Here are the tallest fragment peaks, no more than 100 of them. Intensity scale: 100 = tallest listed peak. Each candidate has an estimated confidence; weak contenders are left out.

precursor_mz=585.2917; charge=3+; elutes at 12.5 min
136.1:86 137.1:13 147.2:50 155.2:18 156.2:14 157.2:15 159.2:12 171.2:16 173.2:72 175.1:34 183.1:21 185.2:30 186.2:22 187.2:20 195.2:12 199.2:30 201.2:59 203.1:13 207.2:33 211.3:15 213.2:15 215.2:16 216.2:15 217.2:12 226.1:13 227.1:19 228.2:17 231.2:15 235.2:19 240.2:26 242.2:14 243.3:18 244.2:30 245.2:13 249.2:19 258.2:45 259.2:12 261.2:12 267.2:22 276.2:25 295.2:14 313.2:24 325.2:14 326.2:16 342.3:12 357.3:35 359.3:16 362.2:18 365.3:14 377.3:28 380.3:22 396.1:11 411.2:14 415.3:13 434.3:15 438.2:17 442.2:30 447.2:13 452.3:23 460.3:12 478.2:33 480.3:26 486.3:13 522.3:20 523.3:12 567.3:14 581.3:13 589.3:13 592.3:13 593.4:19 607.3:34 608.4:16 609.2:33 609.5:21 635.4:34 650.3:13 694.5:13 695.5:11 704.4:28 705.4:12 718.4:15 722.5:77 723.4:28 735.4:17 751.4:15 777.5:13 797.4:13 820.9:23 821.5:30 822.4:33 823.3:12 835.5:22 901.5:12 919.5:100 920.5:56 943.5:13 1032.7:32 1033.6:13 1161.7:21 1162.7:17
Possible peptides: {"ISGPTHELPSQETTEK": "99%"}
PTMs: none
Chemical formula: C74H120N20O29
Calculated monoisotopic mass: 1752.8530 Da
Precursor error: +0.1 ppm
Explained intensity: 43%
Bonds covered: 13 of 15
Protein's organism: Apis mellifera
Residues the ladder does not order: P4-H6
Matched peaks: y1 at 147.2, a2 at 173.2, b2-H2O at 183.1, b2 at 201.2, b3 at 258.2, y2 at 276.2, y3-H2O at 359.3, y3 at 377.3, y8++ or y4-H2O at 460.3, y4 at 478.2, y10++ at 581.3, y5-H2O at 589.3, b6 at 593.4, y5 at 607.3, y5 iso1 at 608.4, a7 at 694.5, b7-H2O at 704.4, b7-H2O iso1 at 705.4, y6-NH3 at 718.4, b7 at 722.5, b7 iso1 at 723.4, y6 at 735.4, y14++ at 777.5, y15++ at 820.9, y7 at 822.4, y7 iso1 at 823.3, b8 at 835.5, y8 at 919.5, y8 iso1 at 920.5, y9 at 1032.7, y9 iso1 at 1033.6, y10 at 1161.7, y10 iso1 at 1162.7

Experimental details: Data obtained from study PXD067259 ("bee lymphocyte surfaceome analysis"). Sample species: Apis mellifera. Recorded for this sample: material: hemocytes; extract: cell-surface tryptic shaving peptides. Protein digestion was performed with trypsin. How were the spectra acquired? On Orbitrap Exploris 240, using HCD. Fragment masses are of low resolution, good to about 0.5 m/z.